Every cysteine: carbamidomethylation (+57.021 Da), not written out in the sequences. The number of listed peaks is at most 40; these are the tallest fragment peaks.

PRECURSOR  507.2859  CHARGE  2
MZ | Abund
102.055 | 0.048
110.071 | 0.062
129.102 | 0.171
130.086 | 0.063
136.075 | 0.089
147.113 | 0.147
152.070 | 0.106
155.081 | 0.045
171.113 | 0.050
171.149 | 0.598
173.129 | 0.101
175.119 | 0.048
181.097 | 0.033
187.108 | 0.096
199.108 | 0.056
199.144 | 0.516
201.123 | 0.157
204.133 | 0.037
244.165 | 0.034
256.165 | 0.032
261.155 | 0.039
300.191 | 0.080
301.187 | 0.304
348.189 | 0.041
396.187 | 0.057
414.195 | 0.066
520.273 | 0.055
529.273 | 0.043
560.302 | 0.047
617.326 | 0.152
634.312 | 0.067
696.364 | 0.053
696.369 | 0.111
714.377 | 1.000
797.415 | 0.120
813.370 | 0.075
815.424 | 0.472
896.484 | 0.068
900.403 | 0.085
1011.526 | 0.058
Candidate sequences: {"VVTPGTGTPGK": "99%"}
Mods: none
Precursor mass error: +1.9 ppm
Intensity explained: 82%
Bond coverage: 7 of 10
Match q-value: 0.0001
From protein: Host cell factor 1 (hcfc1b, A0A8M9PQY4)
Protein positions: 780-790
Protein's organism: Danio rerio
Observed mass: 1012.557 Da
Order taken from the database: T6-T8
Ions assigned: 129.102 [y1-H2O+], 130.086 [y1-NH3+], 147.113 [y1+], 155.081 [internal-PG], 171.113 [internal-TP-CO], 171.149 [a2+], 173.129 [internal-VT-CO], 181.097 [internal-TP-H2O], 187.108 [y2-NH3+], 199.108 [internal-TP], 199.144 [b2+], 201.123 [internal-VT], 204.133 [y2+], 300.191 [b3+], 301.187 [y3+], 414.195 [internal-PGTGT], 560.302 [y6+], 617.326 [y7+], 696.369 [y8-H2O+], 714.377 [y8+], 797.415 [y9-H2O+], 815.424 [y9+], 896.484 [y10-H2O+]

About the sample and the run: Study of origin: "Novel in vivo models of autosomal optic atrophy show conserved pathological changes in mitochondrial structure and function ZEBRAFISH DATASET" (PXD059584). The material is from Danio rerio. Sample details: material: larval heads. Protease: trypsin. The instrument used was Q Exactive. The software merged each recognised isotope cluster into one peak at charge 1.